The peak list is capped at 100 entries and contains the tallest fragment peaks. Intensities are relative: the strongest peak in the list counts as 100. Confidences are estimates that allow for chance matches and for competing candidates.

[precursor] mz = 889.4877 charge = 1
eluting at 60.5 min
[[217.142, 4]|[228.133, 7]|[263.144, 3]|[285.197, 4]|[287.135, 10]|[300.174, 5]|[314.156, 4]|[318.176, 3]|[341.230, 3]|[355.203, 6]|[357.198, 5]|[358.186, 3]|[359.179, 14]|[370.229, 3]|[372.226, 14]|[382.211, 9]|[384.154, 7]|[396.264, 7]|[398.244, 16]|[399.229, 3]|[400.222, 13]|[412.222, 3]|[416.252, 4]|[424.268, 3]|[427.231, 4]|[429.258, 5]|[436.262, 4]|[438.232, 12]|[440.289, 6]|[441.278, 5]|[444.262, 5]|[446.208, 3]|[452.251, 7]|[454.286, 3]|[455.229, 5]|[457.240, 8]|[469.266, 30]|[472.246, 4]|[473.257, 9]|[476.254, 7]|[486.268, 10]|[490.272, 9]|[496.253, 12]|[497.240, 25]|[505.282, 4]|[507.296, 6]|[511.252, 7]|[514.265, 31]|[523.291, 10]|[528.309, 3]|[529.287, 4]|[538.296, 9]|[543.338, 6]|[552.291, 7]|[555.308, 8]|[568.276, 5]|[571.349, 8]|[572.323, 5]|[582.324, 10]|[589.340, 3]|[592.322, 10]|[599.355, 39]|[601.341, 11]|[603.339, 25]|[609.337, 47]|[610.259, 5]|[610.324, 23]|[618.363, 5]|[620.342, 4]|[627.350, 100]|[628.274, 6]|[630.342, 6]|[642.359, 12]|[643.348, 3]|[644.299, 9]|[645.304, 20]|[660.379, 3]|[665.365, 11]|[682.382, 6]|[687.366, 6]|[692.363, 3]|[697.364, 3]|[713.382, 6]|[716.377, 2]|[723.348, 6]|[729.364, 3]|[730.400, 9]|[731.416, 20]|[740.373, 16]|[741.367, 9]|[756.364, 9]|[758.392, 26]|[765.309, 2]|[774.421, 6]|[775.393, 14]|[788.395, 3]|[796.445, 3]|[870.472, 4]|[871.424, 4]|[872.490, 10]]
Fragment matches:
| m/z | ion |
|---|---|
| 228.133 | int IN |
| 263.144 | y2 |
| 287.135 | b4 |
| 359.179 | int NLM |
| 372.226 | a5 |
| 382.211 | b5-H2O |
| 398.244 | int GINL |
| 400.222 | b5 |
| 486.268 | a6 |
| 490.272 | y4 |
| 496.253 | b6-H2O |
| 497.240 | b6-NH3 |
| 514.265 | b6 |
| 599.355 | a7 |
| 609.337 | b7-H2O |
| 610.324 | b7-NH3 |
| 627.350 | b7 |
| 643.348 | y6-NH3 |
| 660.379 | y6 |
| 730.400 | a8 |
| 731.416 | y7 |
| 741.367 | b8-NH3 |
| 758.392 | b8 |
Sequences that fit: {"SAAGINLMI": "secure"}
Modified residues: none; Elemental formula: C38H68N10O12S; Monoisotopic mass: 888.4739 Da; Matched intensity: 47%; Bonds covered: 7 of 8; Protein: ATP-dependent RNA helicase A (DHX9, Q08211); Protein's organism: Homo sapiens; Measured neutral mass: 888.480 Da; Residues whose order the peaks leave open: S1-A2

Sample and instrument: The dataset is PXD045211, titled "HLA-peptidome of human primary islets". The sample is from Homo sapiens. The sample: material: pancreatic islets; clinical group: non-diabetic donor; treatment: none (untreated); extract: HLA class I-bound peptides (W6/32 immunoprecipitation). The experiment did not involve protease digestion of the sample. Mass spectrometer: timsTOF SCP.